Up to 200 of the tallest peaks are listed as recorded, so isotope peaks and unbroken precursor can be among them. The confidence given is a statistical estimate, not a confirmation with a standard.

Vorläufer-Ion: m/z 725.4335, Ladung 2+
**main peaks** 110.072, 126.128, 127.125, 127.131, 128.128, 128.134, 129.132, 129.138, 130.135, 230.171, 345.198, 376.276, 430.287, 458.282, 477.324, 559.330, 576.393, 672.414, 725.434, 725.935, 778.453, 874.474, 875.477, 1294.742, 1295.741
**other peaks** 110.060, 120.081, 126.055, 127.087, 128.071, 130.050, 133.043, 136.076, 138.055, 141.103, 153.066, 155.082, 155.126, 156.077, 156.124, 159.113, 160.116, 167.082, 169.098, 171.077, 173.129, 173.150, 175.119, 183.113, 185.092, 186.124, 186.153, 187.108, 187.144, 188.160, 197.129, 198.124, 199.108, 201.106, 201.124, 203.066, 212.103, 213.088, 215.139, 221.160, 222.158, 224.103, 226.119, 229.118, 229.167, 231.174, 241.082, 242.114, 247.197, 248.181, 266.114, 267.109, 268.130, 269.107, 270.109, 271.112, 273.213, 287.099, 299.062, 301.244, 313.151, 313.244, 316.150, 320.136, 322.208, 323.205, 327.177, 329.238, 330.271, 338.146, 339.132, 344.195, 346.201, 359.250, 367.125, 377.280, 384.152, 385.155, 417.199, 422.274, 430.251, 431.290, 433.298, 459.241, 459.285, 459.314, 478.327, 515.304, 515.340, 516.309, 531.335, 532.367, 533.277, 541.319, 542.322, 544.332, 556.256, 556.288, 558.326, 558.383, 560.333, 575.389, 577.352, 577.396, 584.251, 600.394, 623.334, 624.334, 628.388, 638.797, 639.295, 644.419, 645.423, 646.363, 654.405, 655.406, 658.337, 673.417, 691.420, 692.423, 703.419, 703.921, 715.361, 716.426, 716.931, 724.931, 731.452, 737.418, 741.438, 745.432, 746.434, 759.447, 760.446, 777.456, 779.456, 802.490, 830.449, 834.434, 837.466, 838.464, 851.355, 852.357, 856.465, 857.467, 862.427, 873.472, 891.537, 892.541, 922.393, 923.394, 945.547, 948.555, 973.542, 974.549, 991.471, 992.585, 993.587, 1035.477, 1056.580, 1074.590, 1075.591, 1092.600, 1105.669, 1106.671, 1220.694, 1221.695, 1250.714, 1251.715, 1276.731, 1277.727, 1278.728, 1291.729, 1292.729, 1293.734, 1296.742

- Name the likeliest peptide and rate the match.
  (+229.16)-N(+0.98)ITISN(+0.98)VTK(+229.16)
Conf.: near certain, 99%

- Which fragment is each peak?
  reporter ion (126.128); reporter ion (127.125); reporter ion (127.131); reporter ion (128.128); reporter ion (128.134); reporter ion (129.132); reporter ion (129.138); reporter ion (130.135); int. IS-CO (173.129); int. IS-H2O (183.113); int. IT-CO (187.144); int. IT-H2O (197.129); int. IS (201.124); int. SN(+0.98) (203.066); int. IT (215.139); tag ion (230.171); tag ion M+1 (231.174); int. ISN(+0.98) (316.150); b_1 (345.198); b_1 M+1 (346.201); y_1-NH3 (359.250); y_1 (376.276); y_1 M+1 (377.280); int. TISN(+0.98) (417.199); a_2 (430.287); a_2 M+1 (431.290); b_2 (458.282); b_2 M+1 (459.285); y_2-H2O (459.314); y_2 (477.324); y_2 M+1 (478.327); a_3 (531.335); b_3-H2O (541.319); b_3-H2O M+1 (542.322); y_8-H2O++ (544.332); y_3-H2O (558.383); b_3 (559.330); b_3 M+1 (560.333); y_3 (576.393); y_3 M+1 (577.396); a_4 (644.419); a_4 M+1 (645.423); b_4-H2O (654.405); b_4-H2O M+1 (655.406); b_4 (672.414); y_4-H2O (673.417); y_4 (691.420); y_4 M+1 (692.423); parent-H2O++ (716.426); parent-H2O++ M+1 (716.931); parent++ (725.434); parent++ M+1 (725.935); a_5 (731.452); b_5-H2O (741.438); b_5 (759.447); b_5 M+1 (760.446); y_5 (778.453); y_5 M+1 (779.456); b_6-H2O (856.465); b_6-H2O M+1 (857.467); b_6 (874.474); b_6 M+1 (875.477); y_6 (891.537); y_6 M+1 (892.541); a_7 (945.547); b_7 (973.542); b_7 M+1 (974.549); y_7 (992.585); y_7 M+1 (993.587); b_8-H2O (1056.580); b_8 (1074.590); b_8 M+1 (1075.591); y_8 (1105.669); y_8 M+1 (1106.671)

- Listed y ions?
  y1, y2, y3, y4, y5, y6, y7 and y8.